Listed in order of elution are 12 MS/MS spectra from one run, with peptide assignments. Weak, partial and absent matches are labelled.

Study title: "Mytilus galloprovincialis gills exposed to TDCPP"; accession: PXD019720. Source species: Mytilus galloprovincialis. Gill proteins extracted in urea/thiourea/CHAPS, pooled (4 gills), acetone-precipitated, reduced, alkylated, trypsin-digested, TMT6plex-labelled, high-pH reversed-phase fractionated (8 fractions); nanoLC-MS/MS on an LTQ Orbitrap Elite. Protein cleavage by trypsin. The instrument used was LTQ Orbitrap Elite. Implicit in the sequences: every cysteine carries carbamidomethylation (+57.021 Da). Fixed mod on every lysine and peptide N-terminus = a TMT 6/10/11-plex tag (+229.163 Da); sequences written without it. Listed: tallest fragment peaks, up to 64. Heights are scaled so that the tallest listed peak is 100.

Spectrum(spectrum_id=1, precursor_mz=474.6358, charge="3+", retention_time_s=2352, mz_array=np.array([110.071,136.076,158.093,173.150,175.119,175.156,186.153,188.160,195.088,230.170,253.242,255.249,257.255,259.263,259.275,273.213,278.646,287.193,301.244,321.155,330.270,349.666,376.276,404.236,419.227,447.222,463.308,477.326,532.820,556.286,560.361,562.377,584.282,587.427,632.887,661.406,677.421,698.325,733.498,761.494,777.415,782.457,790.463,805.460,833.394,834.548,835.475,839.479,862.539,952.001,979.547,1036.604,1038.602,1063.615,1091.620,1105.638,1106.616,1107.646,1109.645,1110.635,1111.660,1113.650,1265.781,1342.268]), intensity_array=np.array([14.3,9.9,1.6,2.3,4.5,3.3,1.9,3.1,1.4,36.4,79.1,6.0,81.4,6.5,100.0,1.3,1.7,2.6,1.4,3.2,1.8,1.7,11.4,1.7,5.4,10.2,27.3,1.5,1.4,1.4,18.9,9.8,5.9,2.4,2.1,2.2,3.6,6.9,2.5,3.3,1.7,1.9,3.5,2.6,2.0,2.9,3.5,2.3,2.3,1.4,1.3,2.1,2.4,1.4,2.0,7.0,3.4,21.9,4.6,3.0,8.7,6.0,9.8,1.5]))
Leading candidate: KSSTPSK
Confidence: 75%
Neutral mass: 1420.886 Da
Fragment ions:
intact tag	230.170
y1	376.276
y2	463.308
y3	560.361
b1	587.427
y4	661.406
a3	733.498
b3	761.494
a4	834.548
y6	835.475
b4	862.539

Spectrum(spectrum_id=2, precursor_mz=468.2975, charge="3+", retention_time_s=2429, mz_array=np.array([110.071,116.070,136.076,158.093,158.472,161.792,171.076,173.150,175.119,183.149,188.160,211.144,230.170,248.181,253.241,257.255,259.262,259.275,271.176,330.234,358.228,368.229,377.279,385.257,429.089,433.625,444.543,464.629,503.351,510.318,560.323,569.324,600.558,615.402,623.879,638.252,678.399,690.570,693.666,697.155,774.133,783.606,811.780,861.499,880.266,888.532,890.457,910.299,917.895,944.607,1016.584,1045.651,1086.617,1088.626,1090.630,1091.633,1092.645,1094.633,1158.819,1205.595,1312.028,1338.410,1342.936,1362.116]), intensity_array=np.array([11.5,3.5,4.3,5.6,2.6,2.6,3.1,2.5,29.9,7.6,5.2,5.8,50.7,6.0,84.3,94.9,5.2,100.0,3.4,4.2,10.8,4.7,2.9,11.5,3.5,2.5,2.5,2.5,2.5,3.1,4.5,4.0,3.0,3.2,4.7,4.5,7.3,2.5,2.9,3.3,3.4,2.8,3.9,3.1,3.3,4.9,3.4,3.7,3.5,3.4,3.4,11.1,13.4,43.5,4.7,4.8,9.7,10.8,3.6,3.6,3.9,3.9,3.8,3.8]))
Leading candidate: QTTTKPLR
Confidence: 80%
Neutral mass: 1401.871 Da
Fragment ions:
y1-NH3	158.093
y1	175.119
intact tag	230.170
y2-NH3	271.176
a1	330.234
b1	358.228
y3-NH3	368.229
y3	385.257
b3	560.323
y6	944.607
y7	1045.651

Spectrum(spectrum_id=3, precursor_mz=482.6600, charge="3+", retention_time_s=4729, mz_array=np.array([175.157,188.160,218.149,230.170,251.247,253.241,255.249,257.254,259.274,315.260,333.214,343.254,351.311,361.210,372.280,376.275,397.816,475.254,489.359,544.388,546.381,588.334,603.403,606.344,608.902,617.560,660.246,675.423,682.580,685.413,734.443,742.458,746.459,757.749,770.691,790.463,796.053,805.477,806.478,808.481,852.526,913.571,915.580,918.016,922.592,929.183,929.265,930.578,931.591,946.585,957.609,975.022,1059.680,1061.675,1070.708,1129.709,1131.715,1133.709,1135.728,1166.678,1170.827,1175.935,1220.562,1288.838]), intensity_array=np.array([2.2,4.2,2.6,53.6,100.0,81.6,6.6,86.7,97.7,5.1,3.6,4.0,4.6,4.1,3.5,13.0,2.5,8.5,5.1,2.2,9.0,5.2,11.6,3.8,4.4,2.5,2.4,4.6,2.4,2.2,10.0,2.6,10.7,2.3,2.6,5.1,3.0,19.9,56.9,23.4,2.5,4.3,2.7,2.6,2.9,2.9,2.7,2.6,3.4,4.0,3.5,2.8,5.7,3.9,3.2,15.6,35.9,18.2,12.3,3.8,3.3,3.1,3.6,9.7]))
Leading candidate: LKAEGIK
Confidence: 90%
Modifications: only the fixed ones | Theoretical neutral mass: 1444.9586 Da | Explained intensity: 13% | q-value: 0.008 | Neutral mass: 1444.958 Da
Fragment ions:
intact tag	230.170
a1	315.260
b1	343.254
y1	376.275
y2	489.359
y3	546.381
y4	675.423
y5	746.459
b5	957.609

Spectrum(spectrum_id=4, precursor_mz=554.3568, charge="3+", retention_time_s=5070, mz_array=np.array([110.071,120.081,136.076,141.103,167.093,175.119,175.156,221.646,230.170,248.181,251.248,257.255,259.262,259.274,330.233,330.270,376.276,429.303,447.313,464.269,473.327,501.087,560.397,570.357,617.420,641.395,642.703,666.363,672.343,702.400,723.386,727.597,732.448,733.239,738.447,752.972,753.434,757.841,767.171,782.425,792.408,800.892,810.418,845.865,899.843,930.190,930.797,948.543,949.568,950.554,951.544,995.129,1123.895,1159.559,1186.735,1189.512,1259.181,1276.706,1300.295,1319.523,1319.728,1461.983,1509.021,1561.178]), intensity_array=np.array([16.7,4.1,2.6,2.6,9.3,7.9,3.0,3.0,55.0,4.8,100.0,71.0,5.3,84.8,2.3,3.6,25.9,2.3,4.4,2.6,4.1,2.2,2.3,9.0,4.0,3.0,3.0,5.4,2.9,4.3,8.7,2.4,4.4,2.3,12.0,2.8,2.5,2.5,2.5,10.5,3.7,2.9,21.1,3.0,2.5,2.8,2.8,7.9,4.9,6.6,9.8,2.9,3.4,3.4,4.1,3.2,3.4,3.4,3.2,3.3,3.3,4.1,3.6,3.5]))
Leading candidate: KTLQDGLAK
Confidence: 90%
Modifications: only the fixed ones | Theoretical neutral mass: 1660.0492 Da | Explained intensity: 16% | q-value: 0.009 | Neutral mass: 1660.049 Da
Fragment ions:
intact tag	230.170
y1	376.276
y2-H2O	429.303
y2	447.313
y3	560.397
y4	617.420
y5	732.448

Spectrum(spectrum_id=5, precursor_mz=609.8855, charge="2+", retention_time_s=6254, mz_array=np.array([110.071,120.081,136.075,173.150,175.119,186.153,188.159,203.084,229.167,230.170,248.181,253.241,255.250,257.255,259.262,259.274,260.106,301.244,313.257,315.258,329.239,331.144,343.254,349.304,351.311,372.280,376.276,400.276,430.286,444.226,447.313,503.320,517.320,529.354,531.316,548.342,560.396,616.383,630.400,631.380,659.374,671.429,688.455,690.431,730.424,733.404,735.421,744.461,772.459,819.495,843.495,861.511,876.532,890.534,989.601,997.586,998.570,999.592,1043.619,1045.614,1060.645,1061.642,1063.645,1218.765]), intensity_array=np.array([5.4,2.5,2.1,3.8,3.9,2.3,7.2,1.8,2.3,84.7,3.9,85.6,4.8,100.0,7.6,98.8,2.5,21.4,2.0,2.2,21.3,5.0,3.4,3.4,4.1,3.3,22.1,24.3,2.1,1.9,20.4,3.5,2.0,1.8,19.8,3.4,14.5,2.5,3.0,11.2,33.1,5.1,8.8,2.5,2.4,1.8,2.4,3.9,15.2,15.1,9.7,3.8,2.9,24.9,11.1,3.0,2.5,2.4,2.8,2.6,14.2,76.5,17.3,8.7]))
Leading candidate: VAMQLAK
Confidence: 90%
Modifications: only the fixed ones | Theoretical neutral mass: 1217.7572 Da | Explained intensity: 43% | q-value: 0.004 | Neutral mass: 1217.756 Da
Fragment ions:
intact tag	230.170
a1	301.244
b1	329.239
internal-AMQ	331.144
a2	372.280
y1	376.276
b2	400.276
y2-NH3	430.286
internal-AMQL	444.226
y2	447.313
a3	503.320
b3	531.316
y3	560.396
a4	631.380
b4	659.374
y4-NH3	671.429
y4	688.455
a5	744.461
b5	772.459
y5	819.495
b6	843.495
y6	890.534
precursor	1218.765

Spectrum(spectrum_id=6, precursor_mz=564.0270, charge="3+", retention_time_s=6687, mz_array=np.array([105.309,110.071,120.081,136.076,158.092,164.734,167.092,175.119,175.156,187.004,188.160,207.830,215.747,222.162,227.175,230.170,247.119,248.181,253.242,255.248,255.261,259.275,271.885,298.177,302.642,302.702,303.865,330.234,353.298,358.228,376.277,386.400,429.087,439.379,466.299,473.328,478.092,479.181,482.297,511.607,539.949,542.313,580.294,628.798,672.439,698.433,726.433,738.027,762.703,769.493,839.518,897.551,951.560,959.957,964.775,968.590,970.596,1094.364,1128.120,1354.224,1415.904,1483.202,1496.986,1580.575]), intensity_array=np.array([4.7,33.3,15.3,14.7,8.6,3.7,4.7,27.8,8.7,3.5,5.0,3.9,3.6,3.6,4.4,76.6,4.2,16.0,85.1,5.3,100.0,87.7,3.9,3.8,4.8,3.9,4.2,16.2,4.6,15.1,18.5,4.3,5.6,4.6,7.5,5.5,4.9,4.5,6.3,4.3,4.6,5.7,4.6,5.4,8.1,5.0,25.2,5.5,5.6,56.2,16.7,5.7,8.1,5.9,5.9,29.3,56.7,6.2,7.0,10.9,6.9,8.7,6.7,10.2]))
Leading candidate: none found
Neutral mass: 1689.059 Da

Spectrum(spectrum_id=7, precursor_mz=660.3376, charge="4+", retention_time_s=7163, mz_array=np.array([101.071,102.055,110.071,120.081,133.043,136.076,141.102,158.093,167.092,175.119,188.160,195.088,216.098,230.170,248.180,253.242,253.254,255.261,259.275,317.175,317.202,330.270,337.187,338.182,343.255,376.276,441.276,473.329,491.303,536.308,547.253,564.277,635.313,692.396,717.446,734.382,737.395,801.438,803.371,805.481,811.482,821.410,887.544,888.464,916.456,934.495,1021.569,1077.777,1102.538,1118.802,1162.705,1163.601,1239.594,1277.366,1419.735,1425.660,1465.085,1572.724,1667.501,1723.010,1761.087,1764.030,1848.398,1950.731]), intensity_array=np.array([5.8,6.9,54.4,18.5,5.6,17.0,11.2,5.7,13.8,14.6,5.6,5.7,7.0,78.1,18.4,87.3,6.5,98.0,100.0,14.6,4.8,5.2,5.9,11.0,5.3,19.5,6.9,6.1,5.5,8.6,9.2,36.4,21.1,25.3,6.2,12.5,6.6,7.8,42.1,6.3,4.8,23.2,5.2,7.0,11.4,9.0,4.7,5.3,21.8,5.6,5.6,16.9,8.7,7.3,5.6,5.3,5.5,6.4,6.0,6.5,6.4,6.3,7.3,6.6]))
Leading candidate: AEGSNDLWHGHVTALSVAPEYR
Confidence: 99%
Modifications: only the fixed ones | Theoretical neutral mass: 2637.3139 Da | Explained intensity: 38% | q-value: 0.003 | Neutral mass: 2637.321 Da
Fragment ions:
imm. E	102.055
imm. H	110.071
imm. Y	136.076
y1-NH3	158.093
y1	175.119
intact tag	230.170
y2	338.182
y4-NH3	547.253
y4	564.277
y5	635.313
y6	734.382
b6	803.371
y7	821.410
a7	888.464
b7	916.456
y8	934.495
b8	1102.538
b9	1239.594

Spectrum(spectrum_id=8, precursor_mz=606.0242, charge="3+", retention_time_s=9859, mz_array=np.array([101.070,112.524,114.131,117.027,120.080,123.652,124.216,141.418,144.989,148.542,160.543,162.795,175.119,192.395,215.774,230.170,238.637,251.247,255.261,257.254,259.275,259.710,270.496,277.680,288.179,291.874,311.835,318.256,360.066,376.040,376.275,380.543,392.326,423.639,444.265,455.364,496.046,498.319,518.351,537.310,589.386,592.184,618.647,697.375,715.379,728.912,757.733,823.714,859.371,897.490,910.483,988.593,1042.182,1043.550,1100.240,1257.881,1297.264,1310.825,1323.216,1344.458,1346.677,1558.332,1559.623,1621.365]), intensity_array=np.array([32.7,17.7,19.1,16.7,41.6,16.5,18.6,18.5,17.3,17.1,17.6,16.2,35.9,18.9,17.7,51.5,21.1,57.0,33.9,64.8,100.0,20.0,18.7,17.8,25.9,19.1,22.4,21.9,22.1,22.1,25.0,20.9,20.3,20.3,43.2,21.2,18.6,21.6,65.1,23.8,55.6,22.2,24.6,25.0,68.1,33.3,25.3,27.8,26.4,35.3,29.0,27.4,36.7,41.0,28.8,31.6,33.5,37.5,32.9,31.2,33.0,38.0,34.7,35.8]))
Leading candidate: VDPSSLSQAIAAAK
Confidence: 95%
Modifications: only the fixed ones | Theoretical neutral mass: 1815.0508 Da | Explained intensity: 24% | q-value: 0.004 | Neutral mass: 1815.051 Da
Fragment ions:
imm. Q	101.070
intact tag	230.170
y1	376.275
b2	444.265
y3	518.351
y4	589.386
b5-H2O	697.375
b5	715.379
b7-H2O	897.490
y8	988.593
b8	1043.550

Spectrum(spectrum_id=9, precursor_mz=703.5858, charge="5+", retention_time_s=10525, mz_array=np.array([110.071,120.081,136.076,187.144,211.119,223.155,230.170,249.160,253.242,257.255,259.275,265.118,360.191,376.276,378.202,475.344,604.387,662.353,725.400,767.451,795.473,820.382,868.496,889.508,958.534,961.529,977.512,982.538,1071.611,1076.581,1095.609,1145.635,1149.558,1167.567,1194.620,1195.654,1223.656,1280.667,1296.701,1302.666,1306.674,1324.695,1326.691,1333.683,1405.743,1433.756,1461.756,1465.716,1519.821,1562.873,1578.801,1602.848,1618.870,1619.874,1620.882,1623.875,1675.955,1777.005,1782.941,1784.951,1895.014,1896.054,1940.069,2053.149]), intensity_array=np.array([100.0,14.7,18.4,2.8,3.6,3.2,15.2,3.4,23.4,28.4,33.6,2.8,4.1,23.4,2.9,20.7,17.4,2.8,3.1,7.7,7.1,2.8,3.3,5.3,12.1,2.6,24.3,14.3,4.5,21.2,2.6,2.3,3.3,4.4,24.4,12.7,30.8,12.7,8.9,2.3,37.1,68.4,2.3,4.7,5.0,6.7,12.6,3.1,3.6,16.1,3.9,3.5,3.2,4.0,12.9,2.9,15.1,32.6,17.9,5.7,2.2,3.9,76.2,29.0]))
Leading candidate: none found
Neutral mass: 3512.893 Da

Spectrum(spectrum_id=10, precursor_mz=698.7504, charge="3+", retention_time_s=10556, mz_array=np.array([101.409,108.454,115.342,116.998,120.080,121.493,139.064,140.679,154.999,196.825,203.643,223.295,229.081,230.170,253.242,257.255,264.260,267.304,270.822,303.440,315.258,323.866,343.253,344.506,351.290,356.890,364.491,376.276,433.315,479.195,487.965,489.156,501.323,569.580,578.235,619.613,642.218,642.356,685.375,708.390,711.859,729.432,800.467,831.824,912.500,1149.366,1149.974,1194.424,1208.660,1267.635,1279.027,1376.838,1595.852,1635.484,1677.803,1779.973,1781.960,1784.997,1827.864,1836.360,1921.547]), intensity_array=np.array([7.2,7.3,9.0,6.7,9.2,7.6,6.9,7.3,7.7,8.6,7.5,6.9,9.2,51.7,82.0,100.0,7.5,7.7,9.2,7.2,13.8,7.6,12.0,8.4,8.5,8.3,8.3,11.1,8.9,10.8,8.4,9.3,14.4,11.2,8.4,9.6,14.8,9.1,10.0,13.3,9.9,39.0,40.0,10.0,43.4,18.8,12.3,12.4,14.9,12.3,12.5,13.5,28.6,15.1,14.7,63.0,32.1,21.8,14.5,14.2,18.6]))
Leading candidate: LASIDAIIRPEYFK
Confidence: 85%
Modifications: only the fixed ones | Theoretical neutral mass: 2093.2291 Da | Explained intensity: 23% | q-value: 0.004 | Neutral mass: 2093.229 Da
Fragment ions:
imm. F	120.080
intact tag	230.170
a1	315.258
b1	343.253
y1	376.276
b3	501.323
b5	729.432
b6	800.467
y5	912.500

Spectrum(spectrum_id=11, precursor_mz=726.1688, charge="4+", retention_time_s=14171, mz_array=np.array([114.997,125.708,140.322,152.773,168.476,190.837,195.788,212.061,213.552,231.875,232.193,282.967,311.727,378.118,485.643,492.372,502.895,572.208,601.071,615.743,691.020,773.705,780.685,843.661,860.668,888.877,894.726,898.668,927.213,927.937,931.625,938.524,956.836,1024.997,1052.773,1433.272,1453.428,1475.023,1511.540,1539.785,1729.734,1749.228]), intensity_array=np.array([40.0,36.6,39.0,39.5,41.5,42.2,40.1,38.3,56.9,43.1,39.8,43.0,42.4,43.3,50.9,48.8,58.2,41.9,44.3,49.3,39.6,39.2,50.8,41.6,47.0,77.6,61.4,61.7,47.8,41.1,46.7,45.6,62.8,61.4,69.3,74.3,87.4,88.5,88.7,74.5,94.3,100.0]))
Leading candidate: unassigned
Neutral mass: 2900.646 Da

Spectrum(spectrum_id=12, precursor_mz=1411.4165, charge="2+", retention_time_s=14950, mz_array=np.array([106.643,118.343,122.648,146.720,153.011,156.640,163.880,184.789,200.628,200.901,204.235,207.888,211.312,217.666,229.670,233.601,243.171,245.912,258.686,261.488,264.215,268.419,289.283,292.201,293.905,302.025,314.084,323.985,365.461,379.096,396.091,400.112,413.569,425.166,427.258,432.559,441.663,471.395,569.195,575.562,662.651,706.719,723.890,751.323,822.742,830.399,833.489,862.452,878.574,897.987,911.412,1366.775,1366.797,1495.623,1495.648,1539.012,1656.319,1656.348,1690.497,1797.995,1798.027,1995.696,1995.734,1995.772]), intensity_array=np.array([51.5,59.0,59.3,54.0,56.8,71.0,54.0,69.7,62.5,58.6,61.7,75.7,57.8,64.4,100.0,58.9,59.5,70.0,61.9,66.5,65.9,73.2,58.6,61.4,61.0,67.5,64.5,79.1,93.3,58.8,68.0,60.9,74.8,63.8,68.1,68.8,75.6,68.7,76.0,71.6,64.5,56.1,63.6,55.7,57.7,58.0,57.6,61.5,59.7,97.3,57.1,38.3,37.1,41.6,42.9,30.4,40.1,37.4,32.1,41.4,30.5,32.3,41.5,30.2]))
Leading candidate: not identified
Neutral mass: 2820.818 Da